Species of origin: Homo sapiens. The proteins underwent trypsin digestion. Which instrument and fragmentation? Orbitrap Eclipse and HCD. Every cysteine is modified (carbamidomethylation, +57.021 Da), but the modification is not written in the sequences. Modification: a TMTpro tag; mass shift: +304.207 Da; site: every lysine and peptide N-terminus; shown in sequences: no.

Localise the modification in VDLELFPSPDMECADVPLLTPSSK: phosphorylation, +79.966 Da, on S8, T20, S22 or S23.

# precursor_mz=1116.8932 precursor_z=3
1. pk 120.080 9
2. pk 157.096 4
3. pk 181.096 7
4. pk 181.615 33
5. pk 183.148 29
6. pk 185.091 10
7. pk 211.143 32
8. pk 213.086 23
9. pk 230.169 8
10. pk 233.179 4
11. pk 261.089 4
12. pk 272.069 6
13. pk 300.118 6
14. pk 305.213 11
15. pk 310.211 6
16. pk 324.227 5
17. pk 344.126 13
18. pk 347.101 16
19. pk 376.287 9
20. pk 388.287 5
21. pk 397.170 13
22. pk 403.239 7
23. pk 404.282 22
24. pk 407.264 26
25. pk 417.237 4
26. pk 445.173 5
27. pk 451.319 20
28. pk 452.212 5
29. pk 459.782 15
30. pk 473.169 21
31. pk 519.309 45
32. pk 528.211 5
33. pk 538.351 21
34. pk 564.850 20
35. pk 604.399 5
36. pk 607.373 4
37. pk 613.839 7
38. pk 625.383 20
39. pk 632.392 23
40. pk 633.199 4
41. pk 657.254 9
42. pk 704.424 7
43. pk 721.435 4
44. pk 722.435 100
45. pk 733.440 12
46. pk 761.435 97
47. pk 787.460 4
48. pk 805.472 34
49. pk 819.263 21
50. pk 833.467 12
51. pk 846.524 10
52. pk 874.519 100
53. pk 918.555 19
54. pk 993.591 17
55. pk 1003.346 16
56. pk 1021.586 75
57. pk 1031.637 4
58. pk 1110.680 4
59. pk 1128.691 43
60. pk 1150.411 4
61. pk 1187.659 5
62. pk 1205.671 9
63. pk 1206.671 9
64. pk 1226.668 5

The modification is assigned to T20: VDLELFPSPDMECADVPLLT[+79.9663]PSSK. y3 at 625.383 and y4 at 722.435 will fit T20 but will not fit S22. Compatible with y2 at 538.351, y3 at 625.383 and y4 at 722.435: T20. Not compatible: S23. y8++ at 613.839, b8 at 1205.671 and y8 at 1226.668: consistent with T20, not with S8.

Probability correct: 99%
Peak identities:
* 451.319 = y1
* 538.351 = y2
* 625.383 = y3
* 722.435 = y4
* 1226.668 = y8
* 613.839 = y8++
* 404.282 = b1
* 519.309 = b2
* 632.392 = b3
* 761.435 = b4
* 874.519 = b5
* 1021.586 = b6
* 1205.671 = b8
* 607.373 = y3-H2O
* 704.424 = y4-H2O
* 805.472 = y5-H3PO4
* 403.239 = y5-H3PO4++
* 918.555 = y6-H3PO4
* 459.782 = y6-H3PO4++
* 1031.637 = y7-H3PO4
* 1128.691 = y8-H3PO4
* 564.850 = y8-H3PO4++
* 1187.659 = b8-H2O
* 376.287 = a1
* 604.399 = a3
* 733.440 = a4
* 846.524 = a5
* 993.591 = a6
* 157.096 = internal PS-CO
* 183.148 = internal PL-CO
* 185.091 = internal PS
* 211.143 = internal PL
* 213.086 = internal PD
* 261.089 = internal ME
* 300.118 = internal SPD
* 310.211 = internal VPL
* 324.227 = internal PLL
* 344.126 = internal PDM
* 347.101 = internal CAD
* 397.170 = internal PSPD
* 473.169 = internal PDME
* 528.211 = internal PSPDM
* 633.199 = internal PDMEC
* 657.254 = internal PSPDME
* 120.080 = imm. F
* 305.213 = cleaved tag
* 1206.671 = b8 iso1